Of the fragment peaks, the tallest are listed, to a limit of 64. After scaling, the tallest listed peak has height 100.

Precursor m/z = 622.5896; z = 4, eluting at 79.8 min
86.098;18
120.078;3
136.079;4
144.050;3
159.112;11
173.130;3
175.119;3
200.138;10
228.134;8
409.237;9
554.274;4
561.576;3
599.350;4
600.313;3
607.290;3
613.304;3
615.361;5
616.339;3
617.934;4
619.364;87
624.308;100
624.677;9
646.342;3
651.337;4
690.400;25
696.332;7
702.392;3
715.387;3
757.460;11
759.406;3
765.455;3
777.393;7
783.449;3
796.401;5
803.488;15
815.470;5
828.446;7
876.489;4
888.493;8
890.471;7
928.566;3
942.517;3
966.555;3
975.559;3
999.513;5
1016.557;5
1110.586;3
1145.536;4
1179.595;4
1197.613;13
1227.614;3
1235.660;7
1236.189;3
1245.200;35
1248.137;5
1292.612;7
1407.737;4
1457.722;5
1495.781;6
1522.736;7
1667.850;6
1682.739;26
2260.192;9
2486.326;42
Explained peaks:
- 175.119: y1 +R
- 409.237: y3 +PH
- 619.364: y5 +PI
- 690.400: y6 +A
- 803.488: y7 +L
- 966.555: y8 +Y
- 1495.781: y13
- 2260.192: y20
- 228.134: b2 +QV
- 876.489: b8-NH3
- 975.559: b9-NH3
- 1407.737: b13-NH3
- 1667.850: b15-NH3
- 890.471: b16-H2O(2+)
- 200.138: a2
- 86.098: imm L/I
Potential peptides:
1. QVPADRLLVETDSPYLAPIPHR, 90%
Calculated monoisotopic mass: 2486.3282 Da | Mass error: +0.5 ppm | Explained intensity: 34% | Backbone bonds with an ion: 8 of 21

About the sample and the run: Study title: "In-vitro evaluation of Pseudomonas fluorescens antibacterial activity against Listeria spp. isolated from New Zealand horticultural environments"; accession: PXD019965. Taxon: Pseudomonas fluorescens. Recorded for this sample: material: cells; medium: BHI broth; time: 24 h growth; extract: whole-cell lysate, tryptic digest. The peptides result from digestion with trypsin. Spectra were acquired on TripleTOF 6600.